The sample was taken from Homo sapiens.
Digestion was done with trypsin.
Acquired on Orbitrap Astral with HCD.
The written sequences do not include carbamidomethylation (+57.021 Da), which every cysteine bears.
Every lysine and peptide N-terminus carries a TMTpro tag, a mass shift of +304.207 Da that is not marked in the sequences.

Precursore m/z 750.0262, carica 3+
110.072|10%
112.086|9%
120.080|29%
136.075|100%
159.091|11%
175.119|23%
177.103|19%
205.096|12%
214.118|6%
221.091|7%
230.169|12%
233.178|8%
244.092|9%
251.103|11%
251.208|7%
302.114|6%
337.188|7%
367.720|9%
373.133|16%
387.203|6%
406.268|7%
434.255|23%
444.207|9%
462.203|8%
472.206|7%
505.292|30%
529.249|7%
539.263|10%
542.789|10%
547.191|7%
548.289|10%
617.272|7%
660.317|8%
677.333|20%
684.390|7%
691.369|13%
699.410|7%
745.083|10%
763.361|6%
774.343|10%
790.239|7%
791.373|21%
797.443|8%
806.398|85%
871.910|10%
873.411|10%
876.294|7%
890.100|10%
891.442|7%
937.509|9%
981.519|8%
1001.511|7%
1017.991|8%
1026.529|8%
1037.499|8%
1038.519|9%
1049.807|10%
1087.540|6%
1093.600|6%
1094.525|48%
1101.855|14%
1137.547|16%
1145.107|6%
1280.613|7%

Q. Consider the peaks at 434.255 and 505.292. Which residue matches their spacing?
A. Taking the difference yields 71.037, in agreement with alanine (A), residue mass 71.037.

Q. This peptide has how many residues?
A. Residues: 16.

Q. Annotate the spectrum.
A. 175.119 [y1+ +R], 548.289 [y4+ +EMI], 677.333 [y5+ +E], 791.373 [y6+ +N], 1037.499 [y8+ +FV], 1094.525 [y9+ +G], 434.255 [b1+ +E], 505.292 [b2+ +A], 691.369 [b3+ +W], 806.398 [b4+ +D], 774.343 [y6-NH3+], 873.411 [y7-NH3+], 539.263 [y9-NH3++], 406.268 [a1+], 177.103 [int GF-CO], 205.096 [int GF], 214.118 [int VN], 221.091 [int YG], 244.092 [int NE], 302.114 [int WD], 373.133 [int NEE], 112.086 [imm(R-NH3)], 120.080 [imm(F)], 136.075 [imm(Y)], 159.091 [imm(W)]

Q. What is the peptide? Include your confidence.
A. EAWDYGQGFVNEEMIR - 99%

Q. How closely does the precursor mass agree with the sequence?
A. By calculation the m/z is 750.0270, which means an error of -1.0 ppm.

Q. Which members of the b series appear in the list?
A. b1, b2, b3 and b4.